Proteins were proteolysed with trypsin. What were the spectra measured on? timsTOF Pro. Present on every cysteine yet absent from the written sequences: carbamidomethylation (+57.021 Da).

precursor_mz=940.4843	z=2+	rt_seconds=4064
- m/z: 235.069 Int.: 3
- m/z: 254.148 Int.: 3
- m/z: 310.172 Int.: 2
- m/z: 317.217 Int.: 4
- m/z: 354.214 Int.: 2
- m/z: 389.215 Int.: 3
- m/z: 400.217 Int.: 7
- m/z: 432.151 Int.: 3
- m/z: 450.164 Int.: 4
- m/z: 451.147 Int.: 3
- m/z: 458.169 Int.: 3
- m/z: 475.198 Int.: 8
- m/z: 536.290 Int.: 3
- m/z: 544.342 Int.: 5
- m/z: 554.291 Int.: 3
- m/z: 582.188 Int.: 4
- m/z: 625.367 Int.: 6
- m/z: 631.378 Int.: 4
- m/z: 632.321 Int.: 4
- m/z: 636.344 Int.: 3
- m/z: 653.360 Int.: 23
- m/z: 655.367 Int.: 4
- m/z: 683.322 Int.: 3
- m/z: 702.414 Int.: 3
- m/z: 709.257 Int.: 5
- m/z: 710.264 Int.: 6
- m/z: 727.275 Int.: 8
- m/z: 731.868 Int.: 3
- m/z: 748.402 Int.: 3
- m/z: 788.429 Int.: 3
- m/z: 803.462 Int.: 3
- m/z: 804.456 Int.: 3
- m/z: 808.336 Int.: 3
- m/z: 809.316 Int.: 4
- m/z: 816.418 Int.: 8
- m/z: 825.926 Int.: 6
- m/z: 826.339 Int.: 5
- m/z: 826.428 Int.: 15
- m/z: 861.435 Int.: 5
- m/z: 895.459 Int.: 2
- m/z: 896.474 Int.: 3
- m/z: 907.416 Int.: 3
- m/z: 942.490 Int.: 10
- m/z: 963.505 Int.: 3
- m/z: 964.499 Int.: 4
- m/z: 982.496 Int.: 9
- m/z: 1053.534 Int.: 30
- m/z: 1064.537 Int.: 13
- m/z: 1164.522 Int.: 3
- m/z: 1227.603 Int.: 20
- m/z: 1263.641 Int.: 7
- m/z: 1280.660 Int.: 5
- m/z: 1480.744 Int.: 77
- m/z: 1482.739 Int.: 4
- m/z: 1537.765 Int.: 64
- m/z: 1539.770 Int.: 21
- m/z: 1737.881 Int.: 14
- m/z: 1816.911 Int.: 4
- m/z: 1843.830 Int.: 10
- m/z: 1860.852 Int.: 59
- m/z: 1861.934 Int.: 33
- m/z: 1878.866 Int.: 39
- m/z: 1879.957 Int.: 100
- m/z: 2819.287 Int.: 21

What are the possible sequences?
AASLGPGVYTCTASNILGK (0.99)

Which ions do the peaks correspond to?
254.148,int. PGV
317.217,y(3)
400.217,b(5)
536.290,b(7)-H2O
544.342,y(5)
554.291,b(7)
625.367,a(8)
631.378,y(6)
653.360,b(8)
702.414,y(7)
731.868,y(14)-H2O++
788.429,a(9)
803.462,y(8)
816.418,b(9)
825.926,y(16)++
1064.537,y(10)
1227.603,y(11)
1480.744,y(14)
1537.765,y(15)
1737.881,y(17)
1879.957,p

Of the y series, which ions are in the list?
y3, y5, y6, y7, y8, y10, y11, y14, y15, y16 and y17.

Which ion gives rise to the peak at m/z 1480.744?
That peak, m/z 1480.744, is y(14): the last 14 residues (PGVYTCTASNILGK), charge 1+.

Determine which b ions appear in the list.
b5, b7, b8 and b9.